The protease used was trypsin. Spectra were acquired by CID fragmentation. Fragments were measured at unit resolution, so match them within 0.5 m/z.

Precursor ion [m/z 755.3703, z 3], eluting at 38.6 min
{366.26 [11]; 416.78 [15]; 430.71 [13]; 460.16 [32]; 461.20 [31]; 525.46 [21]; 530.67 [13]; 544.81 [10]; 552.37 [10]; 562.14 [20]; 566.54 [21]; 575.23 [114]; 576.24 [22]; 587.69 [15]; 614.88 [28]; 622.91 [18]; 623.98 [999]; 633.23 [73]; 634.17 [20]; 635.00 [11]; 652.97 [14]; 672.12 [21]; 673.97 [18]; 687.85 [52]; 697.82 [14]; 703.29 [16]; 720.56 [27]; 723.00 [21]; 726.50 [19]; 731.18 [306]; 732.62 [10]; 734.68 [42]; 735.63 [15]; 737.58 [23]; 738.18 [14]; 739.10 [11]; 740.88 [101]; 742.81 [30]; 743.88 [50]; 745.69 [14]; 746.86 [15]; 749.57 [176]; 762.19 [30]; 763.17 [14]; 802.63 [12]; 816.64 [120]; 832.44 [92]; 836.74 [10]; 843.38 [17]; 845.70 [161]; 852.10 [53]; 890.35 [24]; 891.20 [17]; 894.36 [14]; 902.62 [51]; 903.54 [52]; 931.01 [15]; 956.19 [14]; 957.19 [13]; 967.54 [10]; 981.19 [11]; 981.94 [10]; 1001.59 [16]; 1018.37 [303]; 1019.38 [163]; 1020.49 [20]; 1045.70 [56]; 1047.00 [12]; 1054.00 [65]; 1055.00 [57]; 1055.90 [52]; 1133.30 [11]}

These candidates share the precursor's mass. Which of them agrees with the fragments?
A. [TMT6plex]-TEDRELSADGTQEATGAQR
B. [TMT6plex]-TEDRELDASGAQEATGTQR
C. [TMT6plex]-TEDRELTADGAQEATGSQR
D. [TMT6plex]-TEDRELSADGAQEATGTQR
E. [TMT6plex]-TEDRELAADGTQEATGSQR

[TMT6plex]-TEDRELSADGAQEATGTQR, listed as D.

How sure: 0.99
Assignments: {"460.16": "b2", "562.14": "y5", "575.23": "b3", "576.24": "b3 13C", "623.98": "b9^2", "633.23": "y6", "634.17": "y6 13C", "687.85": "b11^2", "731.18": "b4", "742.81": "b12-H2O^2", "749.57": "parent-H2O^3", "762.19": "y7", "763.17": "y7 13C", "816.64": "b13^2", "832.44": "a5", "845.70": "y16^2", "890.35": "y8", "891.20": "y8 13C", "1018.37": "y10", "1019.38": "y10 13C"}